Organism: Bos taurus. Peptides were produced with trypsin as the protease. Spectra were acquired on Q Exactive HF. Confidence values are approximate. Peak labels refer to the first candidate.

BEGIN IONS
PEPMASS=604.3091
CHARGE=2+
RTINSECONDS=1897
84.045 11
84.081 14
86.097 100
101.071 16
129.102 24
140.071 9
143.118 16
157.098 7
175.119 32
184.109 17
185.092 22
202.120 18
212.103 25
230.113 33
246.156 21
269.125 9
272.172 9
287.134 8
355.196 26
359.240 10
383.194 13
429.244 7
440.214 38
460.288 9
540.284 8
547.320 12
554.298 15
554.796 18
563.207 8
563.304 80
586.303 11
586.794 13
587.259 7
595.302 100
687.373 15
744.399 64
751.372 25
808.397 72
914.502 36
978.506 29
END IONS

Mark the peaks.
175.119 -> y1+ | 246.156 -> y2+ | 359.240 -> y3+ | 460.288 -> y4+ | 547.320 -> y5+ | 751.372 -> y7+ | 808.397 -> y8+ | 978.506 -> y10+ | 540.284 -> y11++ | 230.113 -> b2+ | 287.134 -> b3+ | 687.373 -> y7-CH4SO+ | 744.399 -> y8-CH4SO+ | 914.502 -> y10-CH4SO+ | 212.103 -> b2-H2O+ | 269.125 -> b3-H2O+ | 383.194 -> b4-NH3+ | 440.214 -> b5-NH3+ | 101.071 -> a1+ | 202.120 -> a2+ | 595.302 -> precursor-H2O++ | 84.045 -> Q-NH3 immonium | 86.097 -> L/I immonium

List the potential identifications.
QTGLGM[+15.9949]GSTLAR
Probability: 99%